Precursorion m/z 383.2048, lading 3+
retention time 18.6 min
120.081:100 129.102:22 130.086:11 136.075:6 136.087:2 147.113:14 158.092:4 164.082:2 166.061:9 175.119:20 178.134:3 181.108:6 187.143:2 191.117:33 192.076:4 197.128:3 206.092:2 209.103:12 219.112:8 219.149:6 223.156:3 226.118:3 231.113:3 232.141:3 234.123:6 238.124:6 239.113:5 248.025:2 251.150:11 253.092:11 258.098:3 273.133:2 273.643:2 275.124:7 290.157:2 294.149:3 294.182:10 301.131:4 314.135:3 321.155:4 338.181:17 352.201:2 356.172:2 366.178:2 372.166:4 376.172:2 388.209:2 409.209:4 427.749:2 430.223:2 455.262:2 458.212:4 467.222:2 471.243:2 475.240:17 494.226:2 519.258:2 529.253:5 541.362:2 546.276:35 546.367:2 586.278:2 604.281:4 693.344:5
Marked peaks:
147.113,y1
294.182,y2
409.209,y3
251.150,b2
388.209,b3
129.102,y1-18
130.086,y1-17
471.243,b4-18
223.156,a2
352.201,internal HTL
366.178,internal LHD
376.172,internal HHT
467.222,internal TLHD
120.081,imm(F)
Proposed sequence: IHHTLHDFK, probability 0.99
PTMs: none | Calculated mass: 1146.5934 Da | Precursor mass error: -0.7 ppm | Intensity explained: 38% | Bonds covered: 5 of 8 | Organism: Proteus mirabilis | Order taken from the database: I1-H2, T4-H6

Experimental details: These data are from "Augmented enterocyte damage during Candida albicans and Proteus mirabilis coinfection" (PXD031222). The study covers Candida albicans and Proteus mirabilis HI4320. Conditions of this sample: strain: HI4320; medium: KBM cell culture medium; treatment: none (unconditioned medium); time: 5 h. The digesting enzyme was trypsin. The instrument used was Q Exactive HF.